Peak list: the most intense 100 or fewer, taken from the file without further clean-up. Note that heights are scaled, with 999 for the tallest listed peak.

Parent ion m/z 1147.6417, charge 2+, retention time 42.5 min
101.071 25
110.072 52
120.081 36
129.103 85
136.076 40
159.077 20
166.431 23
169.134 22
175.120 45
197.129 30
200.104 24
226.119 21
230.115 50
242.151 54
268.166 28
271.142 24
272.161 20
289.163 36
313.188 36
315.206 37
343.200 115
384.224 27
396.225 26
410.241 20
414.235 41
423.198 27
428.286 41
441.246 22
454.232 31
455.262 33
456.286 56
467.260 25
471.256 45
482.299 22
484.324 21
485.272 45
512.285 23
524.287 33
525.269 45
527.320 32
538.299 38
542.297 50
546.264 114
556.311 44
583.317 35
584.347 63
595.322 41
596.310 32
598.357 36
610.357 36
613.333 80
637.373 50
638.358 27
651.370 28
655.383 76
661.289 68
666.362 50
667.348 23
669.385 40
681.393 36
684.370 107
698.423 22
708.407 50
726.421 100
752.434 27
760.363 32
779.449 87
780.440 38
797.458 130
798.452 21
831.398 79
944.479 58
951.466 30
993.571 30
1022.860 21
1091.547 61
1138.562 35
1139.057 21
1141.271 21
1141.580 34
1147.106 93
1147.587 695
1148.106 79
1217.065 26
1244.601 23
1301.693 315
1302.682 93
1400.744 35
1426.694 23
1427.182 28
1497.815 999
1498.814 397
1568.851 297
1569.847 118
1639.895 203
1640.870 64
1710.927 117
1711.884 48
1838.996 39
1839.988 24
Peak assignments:
imm Q: 101.071
imm F: 120.081
internal TG: 159.077
y1: 175.120
b2-H2O: 197.129
internal QA: 200.104
internal TGA: 230.115
internal LQ: 242.151
internal APV: 268.166
internal QAA: 271.142
b3: 272.161
y3: 289.163
internal ALQ: 313.188
a4: 315.206
b4: 343.200
internal ALQA: 384.224
a5: 428.286
b5: 456.286
y5: 546.264
b6: 584.347
b7-H2O: 637.373
b7-NH3: 638.358
b7: 655.383
y6: 661.289
a8: 698.423
b8-H2O: 708.407
b8: 726.421
y7: 760.363
b9-H2O: 779.449
b9-NH3: 780.440
b9: 797.458
y8: 831.398
y9: 944.479
b11: 993.571
y10: 1091.547
y12: 1301.693
y13: 1400.744
y14: 1497.815
y14 13C: 1498.814
y15: 1568.851
y15 13C: 1569.847
y16: 1639.895
y17: 1710.927
y18: 1838.996
y18 13C: 1839.988
Candidate peptides: {"LTGALQAAAPVPLFIAVDQEGGR": "near certain, 99%"}
Calculated mass: 2293.2430 Da
Precursor mass error: +11.2 ppm
Matched intensity: 61%
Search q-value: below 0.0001
Measured neutral mass: 2293.269 Da
Residues whose order the peaks leave open: L1-G3, P12-L13, Q19-E20

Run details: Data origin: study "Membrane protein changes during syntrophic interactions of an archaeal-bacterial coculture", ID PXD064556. Species in the dataset: Nitratidesulfovibrio vulgaris str. Hildenborough and Methanococcus maripaludis S2. Conditions of this sample: material: whole cells; medium: CCMA medium, anaerobic, 37 °C; time: stationary phase. Proteolysis was carried out with trypsin. Fragment spectra were generated by HCD and measured on Orbitrap Exploris 480.